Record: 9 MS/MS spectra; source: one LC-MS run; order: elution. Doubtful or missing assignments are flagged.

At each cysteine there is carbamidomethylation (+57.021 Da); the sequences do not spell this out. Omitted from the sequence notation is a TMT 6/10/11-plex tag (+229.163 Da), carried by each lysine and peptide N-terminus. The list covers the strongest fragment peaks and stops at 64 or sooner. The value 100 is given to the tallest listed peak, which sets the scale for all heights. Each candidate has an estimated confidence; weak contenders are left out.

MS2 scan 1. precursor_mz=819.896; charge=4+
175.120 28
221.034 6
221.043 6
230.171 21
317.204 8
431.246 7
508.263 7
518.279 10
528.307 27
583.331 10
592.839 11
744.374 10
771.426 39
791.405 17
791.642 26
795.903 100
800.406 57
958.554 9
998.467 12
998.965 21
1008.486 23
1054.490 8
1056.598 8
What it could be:
1. SNSPENRVPTQQS[Phospho]EDDQPPEEAKR	about even
2. SNSPENRVPT[Phospho]QQSEDDQPPEEAKR	less likely
Peak annotations (top candidate):
175.120  y1
230.171  whole tag
317.204  b1
431.246  b2
518.279  b3
528.307  y7++
583.331  y8-H2O++
744.374  b5
958.554  y6
998.467  b16-H3PO4++
998.965  b16-H3PO4++ iso1

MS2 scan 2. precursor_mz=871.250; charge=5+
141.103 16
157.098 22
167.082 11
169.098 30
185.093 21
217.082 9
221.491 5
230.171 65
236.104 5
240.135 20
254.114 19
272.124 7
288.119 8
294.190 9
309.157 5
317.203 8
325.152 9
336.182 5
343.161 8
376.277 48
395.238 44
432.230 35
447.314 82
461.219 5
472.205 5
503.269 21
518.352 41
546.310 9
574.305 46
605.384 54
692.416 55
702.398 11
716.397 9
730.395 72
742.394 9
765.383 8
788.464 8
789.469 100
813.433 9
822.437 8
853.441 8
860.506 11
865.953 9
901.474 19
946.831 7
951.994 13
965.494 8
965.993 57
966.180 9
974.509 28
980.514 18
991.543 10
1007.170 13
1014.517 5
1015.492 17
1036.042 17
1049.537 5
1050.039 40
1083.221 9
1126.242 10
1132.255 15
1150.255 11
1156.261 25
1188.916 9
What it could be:
1. SDAAPAASDSKPSSAEPAPSSKET[Phospho]PAASEAPSSAAK	about even
2. SDAAPAASDSKPSSAEPAPSSKETPAAS[Phospho]EAPSSAAK	less likely
3. SDAAPAASDSKPSSAEPAPSS[Phospho]KETPAASEAPSSAAK	less likely
4. SDAAPAASDSKPSSAEPAPS[Phospho]SKETPAASEAPSSAAK	less likely
Peak annotations (top candidate):
141.103  internal-AP-CO
157.098  internal-PS-CO
167.082  internal-PS-H2O
169.098  internal-AP
185.093  internal-PS
217.082  internal-SE
230.171  whole tag
240.135  internal-AAP
254.114  internal-PSS-H2O
272.124  internal-PSS
288.119  internal-SAE
294.190  y4-H2O++
317.203  b1
343.161  internal-PSSA
376.277  y1
395.238  y6++
432.230  b2
447.314  y2
472.205  internal-PSSAE
503.269  b3
518.352  y3
546.310  a4
574.305  b4
605.384  y4
692.416  y5
730.395  b11++
742.394  b6
789.469  y6
813.433  b7
822.437  b13++
860.506  y7
865.953  b14++
901.474  b15++
965.993  b16++
1014.517  b17++
1015.492  b9
1050.039  b18++

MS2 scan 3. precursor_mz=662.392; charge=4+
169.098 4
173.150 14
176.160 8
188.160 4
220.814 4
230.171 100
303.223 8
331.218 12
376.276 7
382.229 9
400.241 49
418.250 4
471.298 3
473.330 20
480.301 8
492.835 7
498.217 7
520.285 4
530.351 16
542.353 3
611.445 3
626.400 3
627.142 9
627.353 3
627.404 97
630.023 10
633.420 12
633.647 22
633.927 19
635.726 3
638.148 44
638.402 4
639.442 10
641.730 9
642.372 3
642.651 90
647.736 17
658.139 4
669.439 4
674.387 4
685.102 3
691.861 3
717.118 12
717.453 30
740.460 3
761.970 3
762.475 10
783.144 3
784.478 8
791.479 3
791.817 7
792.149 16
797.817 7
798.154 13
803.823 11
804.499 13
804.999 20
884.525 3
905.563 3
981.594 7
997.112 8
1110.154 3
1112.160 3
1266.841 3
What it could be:
1. TS[Phospho]PSKPSSAPALKPGPK	highly likely
2. TSPS[Phospho]KPSSAPALKPGPK	less likely
Calculated mass: 2645.5329 Da; Order not shown by the fragments: P3-K5, P6-A9, P10-L12
Peak annotations (top candidate):
230.171  whole tag
303.223  a1
331.218  b1
376.276  y1
400.241  b2-H3PO4
471.298  b5-H3PO4++
473.330  y2
492.835  y5++
498.217  b2
520.285  b5++
530.351  y3
542.353  internal-PSK
627.404  y4
633.420  y8++
639.442  internal-PALK
642.372  b9-H3PO4++
658.139  precursor-NH3++++
717.118  y15+++
717.453  y15+++ iso1
804.499  y12++
804.999  y12++ iso1

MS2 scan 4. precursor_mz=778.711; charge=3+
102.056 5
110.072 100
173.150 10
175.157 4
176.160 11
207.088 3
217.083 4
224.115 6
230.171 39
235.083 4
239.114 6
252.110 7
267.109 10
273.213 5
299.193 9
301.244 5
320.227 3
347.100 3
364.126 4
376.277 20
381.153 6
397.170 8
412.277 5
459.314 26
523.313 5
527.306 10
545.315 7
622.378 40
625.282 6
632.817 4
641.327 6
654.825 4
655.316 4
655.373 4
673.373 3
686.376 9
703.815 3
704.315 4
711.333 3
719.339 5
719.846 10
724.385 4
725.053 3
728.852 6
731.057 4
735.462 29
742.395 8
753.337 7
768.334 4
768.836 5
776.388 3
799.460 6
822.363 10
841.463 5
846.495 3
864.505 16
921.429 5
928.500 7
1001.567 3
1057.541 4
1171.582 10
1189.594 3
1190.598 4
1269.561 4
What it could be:
1. S[Phospho]LDGASVSENHEIYM[Oxidation]K	almost certain
Calculated mass: 2333.1016 Da; Order not shown by the fragments: L2-D3, G4-A5, S6-S8, E9-N10
Peak annotations:
102.056  imm E
110.072  imm H
217.083  internal-SE
224.115  internal-NH-CO
230.171  whole tag
239.114  internal-HE-CO
252.110  internal-NH
267.109  internal-HE
376.277  y1
381.153  internal-ENH
397.170  b1
412.277  b2-H3PO4
459.314  y2-CH4SO
523.313  y2
527.306  b3-H3PO4
622.378  y3-CH4SO
625.282  b3
654.825  y8++
686.376  y3
703.815  b11++
704.315  b11++ iso1
719.339  b12-H3PO4++
735.462  y4-CH4SO
742.395  b6-H3PO4
753.337  b5
768.334  b12++
768.836  b12++ iso1
799.460  y4
822.363  b6-H2O
841.463  b7-H3PO4
864.505  y5-CH4SO
921.429  b7-H2O
928.500  y5
1001.567  y6-CH4SO
1057.541  b9-H3PO4
1171.582  b10-H3PO4
1269.561  b10

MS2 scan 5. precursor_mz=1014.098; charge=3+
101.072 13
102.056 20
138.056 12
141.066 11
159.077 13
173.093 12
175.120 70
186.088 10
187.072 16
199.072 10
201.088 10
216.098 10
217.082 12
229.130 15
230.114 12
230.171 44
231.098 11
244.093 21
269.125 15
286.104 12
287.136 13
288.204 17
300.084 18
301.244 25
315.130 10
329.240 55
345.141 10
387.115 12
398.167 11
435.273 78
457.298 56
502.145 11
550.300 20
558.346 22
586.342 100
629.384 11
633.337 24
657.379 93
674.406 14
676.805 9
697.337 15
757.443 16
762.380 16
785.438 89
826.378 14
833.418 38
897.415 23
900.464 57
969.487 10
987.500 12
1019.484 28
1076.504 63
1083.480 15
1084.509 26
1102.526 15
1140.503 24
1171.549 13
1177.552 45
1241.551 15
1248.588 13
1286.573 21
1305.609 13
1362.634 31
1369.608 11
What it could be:
1. VQEAQDSDS[Phospho]DTEGGATGGEAEM[Oxidation]DFLR	more likely than not
2. VQEAQDSDSDT[Phospho]EGGATGGEAEM[Oxidation]DFLR	less likely
Peak annotations (top candidate):
101.072  imm Q
102.056  imm E
141.066  internal-TG-H2O
159.077  internal-TG
173.093  internal-AT
175.120  y1
186.088  internal-GGA
187.072  internal-EG
199.072  internal-DT-H2O
201.088  internal-EA
216.098  internal-TGG
217.082  internal-DT
230.114  internal-GAT
230.171  whole tag
231.098  internal-TE
244.093  internal-QD
287.136  internal-GGAT
288.204  y2
301.244  a1
315.130  internal-AQD
329.240  b1
345.141  internal-TEGG
435.273  y3
457.298  b2
550.300  y4
558.346  a3
586.342  b3
629.384  a4
633.337  y5-CH4SO
657.379  b4
697.337  y5
757.443  a5
762.380  y6-CH4SO
785.438  b5
826.378  y6
833.418  y7-CH4SO
897.415  y7
900.464  b6
969.487  b7-H2O
987.500  b7
1019.484  y9-CH4SO
1076.504  y10-CH4SO
1083.480  y9
1084.509  b8-H2O
1102.526  b8
1140.503  y10
1171.549  b9-H3PO4
1177.552  y11-CH4SO
1241.551  y11
1248.588  y12-CH4SO
1286.573  b10-H3PO4
1305.609  y13-CH4SO
1362.634  y14-CH4SO
1369.608  y13

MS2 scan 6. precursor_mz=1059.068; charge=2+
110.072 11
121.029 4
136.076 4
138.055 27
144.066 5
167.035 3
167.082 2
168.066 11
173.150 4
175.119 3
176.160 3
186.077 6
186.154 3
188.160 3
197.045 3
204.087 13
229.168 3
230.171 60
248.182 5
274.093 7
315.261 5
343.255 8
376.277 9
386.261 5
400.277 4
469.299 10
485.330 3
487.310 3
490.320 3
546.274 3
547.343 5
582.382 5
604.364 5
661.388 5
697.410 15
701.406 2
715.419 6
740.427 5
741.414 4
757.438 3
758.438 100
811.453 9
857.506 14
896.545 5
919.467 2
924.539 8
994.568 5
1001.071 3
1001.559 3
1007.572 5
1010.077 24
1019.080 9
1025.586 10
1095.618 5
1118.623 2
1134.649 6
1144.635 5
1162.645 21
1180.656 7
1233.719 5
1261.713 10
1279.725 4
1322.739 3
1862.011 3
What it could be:
1. IGS[Phospho]LDNITHVPGGGNK	almost certain
Calculated mass: 2116.1084 Da; Order not shown by the fragments: S3-D5, N6-I7
Peak annotations:
110.072  imm H
230.171  whole tag
315.261  a1
343.255  b1
376.277  y1
400.277  b2
469.299  b3-H3PO4
490.320  y2
547.343  y3
582.382  b4-H3PO4
604.364  y4
661.388  y5
697.410  b5-H3PO4
741.414  y6-NH3
758.438  y6
811.453  b6-H3PO4
857.506  y7
924.539  b7-H3PO4
994.568  y8
1010.077  precursor-H3PO4++
1025.586  b8-H3PO4
1095.618  y9
1162.645  b9-H3PO4
1261.713  b10-H3PO4
1322.739  y11

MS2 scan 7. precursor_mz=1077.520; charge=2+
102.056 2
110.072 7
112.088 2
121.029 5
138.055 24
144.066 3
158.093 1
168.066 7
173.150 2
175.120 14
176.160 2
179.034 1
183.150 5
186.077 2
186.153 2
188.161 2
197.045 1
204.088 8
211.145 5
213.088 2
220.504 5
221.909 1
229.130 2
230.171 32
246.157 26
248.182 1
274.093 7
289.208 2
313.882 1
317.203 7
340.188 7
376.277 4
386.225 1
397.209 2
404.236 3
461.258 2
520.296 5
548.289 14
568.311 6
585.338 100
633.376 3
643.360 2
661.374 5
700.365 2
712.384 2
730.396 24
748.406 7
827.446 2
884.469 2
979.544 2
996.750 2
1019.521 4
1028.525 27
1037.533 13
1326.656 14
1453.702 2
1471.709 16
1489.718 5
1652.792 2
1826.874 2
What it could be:
1. SSGSLS[Phospho]PGLETEDPLEAR	almost certain
Calculated mass: 2153.0092 Da; Order not shown by the fragments: P7-E12, P14-E16
Peak annotations:
102.056  imm E
112.088  imm R-NH3
158.093  y1-NH3
175.120  y1
183.150  internal-PL-CO
211.145  internal-PL
213.088  internal-DP
229.130  y2-NH3
230.171  whole tag
246.157  y2
289.208  a1
317.203  b1
340.188  internal-PLE
386.225  b2-H2O
397.209  internal-PGLE
404.236  b2
461.258  b3
520.296  a4
548.289  b4
568.311  y5-NH3
585.338  y5
633.376  a5
643.360  b5-H2O
661.374  b5
700.365  y6
730.396  b6-H3PO4
827.446  b7-H3PO4
884.469  b8-H3PO4
1028.525  precursor-H3PO4++
1326.656  y12
1471.709  b13-H3PO4

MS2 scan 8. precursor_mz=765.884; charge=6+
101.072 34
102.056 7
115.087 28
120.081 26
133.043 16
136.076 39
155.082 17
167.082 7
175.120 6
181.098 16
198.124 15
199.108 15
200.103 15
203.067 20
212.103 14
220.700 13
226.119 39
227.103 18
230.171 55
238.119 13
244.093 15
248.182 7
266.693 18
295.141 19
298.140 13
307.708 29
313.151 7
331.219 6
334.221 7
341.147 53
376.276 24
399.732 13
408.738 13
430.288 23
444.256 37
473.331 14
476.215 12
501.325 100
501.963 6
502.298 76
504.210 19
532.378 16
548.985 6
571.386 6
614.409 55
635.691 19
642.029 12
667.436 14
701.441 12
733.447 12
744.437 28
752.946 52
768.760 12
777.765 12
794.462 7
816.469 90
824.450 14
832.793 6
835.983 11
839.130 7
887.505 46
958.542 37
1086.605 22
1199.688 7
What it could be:
1. TVAISDAAQLPQDYCTT[Phospho]PGGTLFSTT[Phospho]PGGTRIIYDRK	less likely
2. TVAISDAAQLPQDYCTTPGGTLFS[Phospho]TT[Phospho]PGGTRIIYDRK	less likely
3. TVAISDAAQLPQDY[Phospho]CTTPGGTLFSTT[Phospho]PGGTRIIYDRK	less likely
4. TVAISDAAQLPQDYCT[Phospho]TPGGTLFSTT[Phospho]PGGTRIIYDRK	less likely
Peak annotations (top candidate):
101.072  imm Q
120.081  imm F
133.043  imm C(cam)
136.076  imm Y
155.082  internal-PG
198.124  internal-PQ-CO
200.103  internal-AQ
203.067  internal-SD
212.103  internal-PGG
226.119  internal-PQ
230.171  whole tag
244.093  internal-QD
266.693  y2++
313.151  internal-PGGT
331.219  b1
341.147  internal-PQD
376.276  y1
430.288  b2
473.331  a3
501.325  b3
502.298  y11+++
504.210  internal-PQDY
532.378  y2
614.409  b4
701.441  b5
744.437  y11-NH3++
752.946  y11++
794.462  y12-H3PO4++
816.469  b6
887.505  b7
958.542  b8
1086.605  b9
1199.688  b10

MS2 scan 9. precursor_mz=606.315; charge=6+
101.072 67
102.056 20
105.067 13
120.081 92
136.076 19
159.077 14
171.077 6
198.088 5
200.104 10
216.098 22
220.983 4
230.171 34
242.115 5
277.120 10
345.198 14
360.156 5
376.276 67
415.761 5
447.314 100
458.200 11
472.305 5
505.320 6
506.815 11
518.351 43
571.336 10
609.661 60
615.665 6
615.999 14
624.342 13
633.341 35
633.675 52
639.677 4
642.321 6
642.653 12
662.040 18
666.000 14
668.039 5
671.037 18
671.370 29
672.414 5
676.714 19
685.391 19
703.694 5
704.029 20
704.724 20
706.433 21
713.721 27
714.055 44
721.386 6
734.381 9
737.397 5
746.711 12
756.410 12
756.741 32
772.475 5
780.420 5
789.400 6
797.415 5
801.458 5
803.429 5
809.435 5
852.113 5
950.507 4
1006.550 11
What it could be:
1. DQKLS[Phospho]ELDDRADALQAGASQFETSAAK	almost certain
Calculated mass: 3631.8339 Da; Order not shown by the fragments: Q2-K3, S5-D8, D9-D12, Q15-E22, T23-S24
Peak annotations:
101.072  imm Q
102.056  imm E
120.081  imm F
198.088  internal-GAS-H2O
200.104  internal-AGA
216.098  internal-GAS
230.171  whole tag
345.198  b1
376.276  y1
415.761  b3++
447.314  y2
458.200  internal-DDRA
472.305  b4++
506.815  b5-H3PO4++
518.351  y3
571.336  b6-H3PO4++
642.321  b12+++
642.653  b12+++ iso1
666.000  b13+++
685.391  b8-H3PO4++
703.694  b14+++
706.433  y5
734.381  b8++

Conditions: The sample originates from Mus musculus. Conditions of this sample: method: TMT labelled, phosphopeptide enrichment, LC-MS/MS. Enzyme used for proteolysis: trypsin. Note that fragmentation was by HCD.